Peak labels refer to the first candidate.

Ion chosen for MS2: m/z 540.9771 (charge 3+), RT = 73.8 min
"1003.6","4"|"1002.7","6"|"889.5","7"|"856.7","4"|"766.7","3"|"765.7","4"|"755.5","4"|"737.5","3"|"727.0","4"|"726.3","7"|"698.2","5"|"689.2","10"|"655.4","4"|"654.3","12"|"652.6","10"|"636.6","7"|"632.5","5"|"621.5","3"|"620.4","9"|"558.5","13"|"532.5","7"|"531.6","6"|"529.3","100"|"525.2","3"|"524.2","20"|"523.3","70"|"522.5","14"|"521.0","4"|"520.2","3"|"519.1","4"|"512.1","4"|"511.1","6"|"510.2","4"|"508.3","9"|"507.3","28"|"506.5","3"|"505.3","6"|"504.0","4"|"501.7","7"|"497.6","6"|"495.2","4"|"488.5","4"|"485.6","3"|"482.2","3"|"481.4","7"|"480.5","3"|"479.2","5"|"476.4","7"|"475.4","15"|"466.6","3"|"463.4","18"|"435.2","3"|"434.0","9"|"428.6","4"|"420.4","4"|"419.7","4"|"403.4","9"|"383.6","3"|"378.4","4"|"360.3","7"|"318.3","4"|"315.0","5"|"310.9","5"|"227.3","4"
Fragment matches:
- 654.3: y6+
- 378.4: y7++ +T
- 521.0: y10++ +AIT
- 227.3: b2+ +LL
- 652.6: b6+
- 765.7: b7+ +I
- 434.0: b8++ +T
- 475.4: b9-H2O++
- 689.2: y13-H2O++ or y13-NH3++
- 655.4: y6+ 13C
Suggested sequence: LLQILAITTGTYADK [good]
Modifications: none
Elemental formula: C74H125N17O23
Monoisotopic mass: 1619.9134 Da
Explained intensity: 13%
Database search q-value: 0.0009
Protein: HECT-type E3 ubiquitin transferase (Herc1, E9PZP8)
Organism: Mus musculus
Measured neutral mass: 1619.909 Da
Order not shown by the fragments: Q3-L5, G10-K15

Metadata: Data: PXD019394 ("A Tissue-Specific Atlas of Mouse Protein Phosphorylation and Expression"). The sample comes from Mus musculus. Sample conditions: run type: fraction series; material: brain; extract: whole proteome, in-gel tryptic digest; fraction: 1. The digesting enzyme was trypsin. Fragment spectra were generated by CID and measured on LTQ Orbitrap. Fragment masses are of low resolution, good to about 0.5 m/z.